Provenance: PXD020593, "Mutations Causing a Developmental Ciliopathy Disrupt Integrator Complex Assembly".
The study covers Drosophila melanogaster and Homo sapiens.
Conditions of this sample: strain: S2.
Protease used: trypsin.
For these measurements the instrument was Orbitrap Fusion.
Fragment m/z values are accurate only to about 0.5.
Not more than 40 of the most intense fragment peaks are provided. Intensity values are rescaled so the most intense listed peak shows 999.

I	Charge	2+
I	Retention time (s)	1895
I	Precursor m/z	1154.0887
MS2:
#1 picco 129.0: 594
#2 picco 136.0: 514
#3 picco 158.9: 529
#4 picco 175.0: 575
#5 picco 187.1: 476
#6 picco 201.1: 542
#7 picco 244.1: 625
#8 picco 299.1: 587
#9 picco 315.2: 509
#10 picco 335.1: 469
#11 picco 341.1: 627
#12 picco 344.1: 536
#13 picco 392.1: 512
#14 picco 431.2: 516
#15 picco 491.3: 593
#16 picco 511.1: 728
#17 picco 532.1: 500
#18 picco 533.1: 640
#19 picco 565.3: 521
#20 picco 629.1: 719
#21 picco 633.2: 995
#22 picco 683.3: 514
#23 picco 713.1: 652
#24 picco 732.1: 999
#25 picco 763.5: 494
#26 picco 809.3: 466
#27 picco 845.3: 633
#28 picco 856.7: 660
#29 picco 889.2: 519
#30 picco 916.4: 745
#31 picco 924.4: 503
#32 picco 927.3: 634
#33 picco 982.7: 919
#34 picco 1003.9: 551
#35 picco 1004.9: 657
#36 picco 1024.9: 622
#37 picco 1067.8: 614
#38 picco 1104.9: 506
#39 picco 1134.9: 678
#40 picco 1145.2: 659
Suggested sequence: TGIQQTSSMADTQLLVAAVGMGK (90%)
Modified residues: none
Chemical formula: C96H167N27O34S2
Monoisotopic mass: 2306.1610 Da
Precursor error: +0.8 ppm
Bonds covered: 8 of 22
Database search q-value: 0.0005
Fragment assignments:
129.0: y1-H2O
158.9: b2
244.1: a3
335.1: y3
392.1: y4
491.3: y5
511.1: b5-NH3
629.1: b6
633.2: y7
732.1: y8
845.3: y9
1145.2: precursor-H2O 2+